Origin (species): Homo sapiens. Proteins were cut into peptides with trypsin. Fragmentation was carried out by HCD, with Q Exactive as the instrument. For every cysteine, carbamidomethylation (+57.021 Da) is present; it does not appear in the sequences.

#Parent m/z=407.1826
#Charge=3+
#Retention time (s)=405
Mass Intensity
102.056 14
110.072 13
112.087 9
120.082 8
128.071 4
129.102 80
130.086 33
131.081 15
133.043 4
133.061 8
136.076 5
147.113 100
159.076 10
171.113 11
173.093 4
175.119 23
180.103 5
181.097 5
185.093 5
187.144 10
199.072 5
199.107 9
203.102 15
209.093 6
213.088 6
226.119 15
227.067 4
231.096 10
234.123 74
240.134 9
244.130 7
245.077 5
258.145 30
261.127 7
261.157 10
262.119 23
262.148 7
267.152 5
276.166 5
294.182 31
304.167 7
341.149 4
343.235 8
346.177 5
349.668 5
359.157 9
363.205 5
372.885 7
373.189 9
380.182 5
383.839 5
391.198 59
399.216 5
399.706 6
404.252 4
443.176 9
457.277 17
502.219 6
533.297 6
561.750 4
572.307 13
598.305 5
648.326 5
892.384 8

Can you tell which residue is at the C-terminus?
Residue: lysine (K).

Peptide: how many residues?
Residue count: 10.

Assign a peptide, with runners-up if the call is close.
PTEDEDEKEK, confident

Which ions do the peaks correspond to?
[(147.11, "y1"), (404.25, "y3"), (533.30, "y4"), (267.15, "y4^2"), (648.33, "y5"), (892.38, "y7"), (341.15, "y8^3"), (561.75, "y9^2"), (199.11, "b2"), (443.18, "b4"), (129.10, "y1-H2O"), (130.09, "y1-NH3"), (258.15, "y2-H2O"), (380.18, "y6-H2O^2"), (502.22, "y8-H2O^2"), (181.10, "b2-H2O"), (171.11, "a2"), (102.06, "E immonium")]